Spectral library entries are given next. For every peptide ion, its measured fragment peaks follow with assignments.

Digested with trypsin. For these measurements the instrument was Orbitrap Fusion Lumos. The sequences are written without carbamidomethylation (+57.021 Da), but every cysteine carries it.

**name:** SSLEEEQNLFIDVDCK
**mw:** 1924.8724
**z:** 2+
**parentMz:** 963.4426
102.054 (8)[E immonium] 129.101 (8)[y1-H2O+] 147.113 (11)[y1+] 173.127 (7) 175.071 (8)[b2+]
233.165 (8)[internal LF-CO] 241.081 (19)[internal EE-H2O] 243.133 (19)[internal LE] 259.092 (17)[internal EE] 261.159 (8)[internal LF]
270.144 (45)[b3-H2O+] 288.155 (8)[b3+] 289.132 (9)[y2-H2O+] 290.116 (8)[y2-NH3+] 307.143 (100)[y2+]
345.103 (19) 370.123 (8) 372.173 (9)[internal LEE] 375.201 (8)[internal NLF] 376.185 (11)[internal FID]
399.187 (9)[b4-H2O+] 417.197 (15)[b4+] 422.169 (60)[y3+] 458.187 (12) 486.234 (8)
521.237 (39)[y4+] 528.227 (7)[b5-H2O+] 591.229 (9) 596.265 (11) 614.287 (10)
636.263 (80)[y5+] 749.346 (42)[y6+] 896.415 (61)[y7+] 1009.500 (23)[y8+] 1030.467 (9)[b9+]
1106.519 (8)[y9-NH3+] 1123.543 (27)[y9+] 1234.577 (10)[y10-NH3+] 1251.599 (8)[y10+] 1380.645 (8)[y11+]
Probability correct: 99%

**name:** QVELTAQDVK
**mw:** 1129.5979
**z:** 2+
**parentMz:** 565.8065
101.071 (7)[a1+] 102.055 (17)[E immonium] 129.102 (15)[y1-H2O+] 130.086 (11)[y1-NH3+] 147.113 (25)[y1+]
175.119 (8) 182.128 (31) 183.112 (61) 197.128 (8)[internal LT-H2O] 200.139 (61)[a2+]
210.123 (22)[b2-H2O+] 211.107 (23)[b2-NH3+] 215.138 (10)[internal LT] 228.134 (15)[b2+] 244.092 (8)[internal QD]
246.181 (50)[y2+] 312.152 (9) 315.129 (11)[internal AQD] 326.170 (10) 339.166 (17)[b3-H2O+]
340.149 (28)[b3-NH3+] 357.175 (8)[b3+] 361.207 (22)[y3+] 416.176 (17)[internal TAQD] 452.250 (8)
472.240 (10)[y4-NH3+] 489.266 (18)[y4+] 536.272 (9) 554.282 (10)[b5-NH3+] 560.303 (54)[y5+]
624.331 (9)[b6-H2O+] 658.305 (8) 661.350 (100)[y6+] 774.435 (53)[y7+] 867.418 (54)[b8-H2O+]
885.463 (23)[y8-H2O+] 903.475 (91)[y8+] 966.485 (7)[b9-H2O+] 1002.542 (9)[y9+] 1112.592 (86)
Probability correct: 99%

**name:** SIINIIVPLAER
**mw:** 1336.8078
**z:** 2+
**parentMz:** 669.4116
120.080 (2) 136.075 (5) 173.112 (2) 173.128 (30)[a2+] 175.119 (8)[y1+]
200.139 (8)[internal IN-CO] 201.103 (2) 201.123 (27)[b2+] 211.106 (2) 214.154 (2)
228.134 (24)[internal IN] 269.185 (3) 282.181 (2)[internal PLA] 296.195 (5)[b3-H2O+] 297.156 (3)
299.140 (2) 304.163 (2)[y2+] 314.205 (8)[b3+] 315.166 (2) 341.218 (10)[internal IIN]
383.227 (3) 409.280 (3) 410.239 (6)[b4-H2O+] 411.224 (4)[b4-NH3+] 428.250 (15)[b4+]
454.297 (2) 496.312 (3) 523.321 (2)[b5-H2O+] 524.304 (7)[b5-NH3+] 541.335 (8)[b5+]
568.308 (5)[y5-NH3+] 585.334 (39)[y5+] 684.401 (43)[y6+] 797.486 (100)[y7+] 910.570 (26)[y8+]
1007.587 (2)[y9-NH3+] 1024.612 (50)[y9+] 1120.681 (2)[y10-NH3+] 1137.706 (7)[y10+] 1148.660 (3)
Probability correct: 99%